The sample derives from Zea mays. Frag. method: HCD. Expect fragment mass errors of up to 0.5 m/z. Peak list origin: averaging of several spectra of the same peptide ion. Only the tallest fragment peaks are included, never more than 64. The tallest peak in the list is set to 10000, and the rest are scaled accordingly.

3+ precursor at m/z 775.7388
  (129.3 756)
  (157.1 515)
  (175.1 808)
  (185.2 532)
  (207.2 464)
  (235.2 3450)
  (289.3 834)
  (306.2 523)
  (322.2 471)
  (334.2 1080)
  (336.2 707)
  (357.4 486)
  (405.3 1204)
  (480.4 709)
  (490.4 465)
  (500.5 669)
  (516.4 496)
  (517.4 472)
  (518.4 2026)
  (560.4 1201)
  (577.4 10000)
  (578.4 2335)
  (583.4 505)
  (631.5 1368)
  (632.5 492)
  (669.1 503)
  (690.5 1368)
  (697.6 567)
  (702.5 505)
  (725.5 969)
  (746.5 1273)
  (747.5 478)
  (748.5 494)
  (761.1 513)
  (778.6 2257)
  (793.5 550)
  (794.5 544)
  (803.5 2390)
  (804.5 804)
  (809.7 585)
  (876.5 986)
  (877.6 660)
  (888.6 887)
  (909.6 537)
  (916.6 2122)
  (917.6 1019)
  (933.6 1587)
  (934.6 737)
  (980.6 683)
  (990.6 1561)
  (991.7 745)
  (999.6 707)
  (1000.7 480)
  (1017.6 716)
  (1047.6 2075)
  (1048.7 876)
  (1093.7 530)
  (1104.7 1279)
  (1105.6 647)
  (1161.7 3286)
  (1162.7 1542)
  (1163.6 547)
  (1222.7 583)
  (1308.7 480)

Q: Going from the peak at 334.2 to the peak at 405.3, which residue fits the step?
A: Peak-to-peak difference 71.1; matches alanine (A), residue mass 71.0.

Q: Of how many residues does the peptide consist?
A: Its length is 24 residues.

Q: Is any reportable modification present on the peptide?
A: Yes. Reportable: oxidation on M11.

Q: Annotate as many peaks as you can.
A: 157.1 y1-H2O, 175.1 y1, 207.2 a2, 235.2 b2, 289.3 y5 2+, 306.2 a3, 322.2 y2, 334.2 b3, 405.3 b4, 480.4 y4, 490.4 a5, 518.4 b5, 560.4 y5-NH3, 577.4 y5, 578.4 y5 M+1, 631.5 b6, 632.5 b6 M+1, 690.5 y6, 725.5 b16 2+, 746.5 b7, 747.5 b7 M+1, 803.5 b8, 804.5 b8 M+1, 876.5 y8, 877.6 y8 M+1, 888.6 a9, 916.6 b9, 917.6 b9 M+1, 933.6 y9, 934.6 y9 M+1, 990.6 y10, 991.7 y10 M+1, 999.6 b10-H2O, 1000.7 b10-H2O M+1, 1017.6 b10, 1047.6 y11, 1048.7 y11 M+1, 1104.7 y12, 1105.6 y12 M+1, 1161.7 y13, 1162.7 y13 M+1, 1308.7 y14

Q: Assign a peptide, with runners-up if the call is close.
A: PHVAILDGITM(+15.99)GGGGGVSIPGTFR
Confidence: high
Lower-ranked matches: n/a

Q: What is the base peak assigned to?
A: Peak m/z 577.4 -> y5: the last 5 residues (PGTFR), charge 1+.

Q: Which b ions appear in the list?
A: b2, b3, b4, b5, b6, b7, b8, b9, b10 and b16.

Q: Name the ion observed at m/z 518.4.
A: What appears at m/z 518.4 is b5, namely the first 5 residues (PHVAI), charge 1+.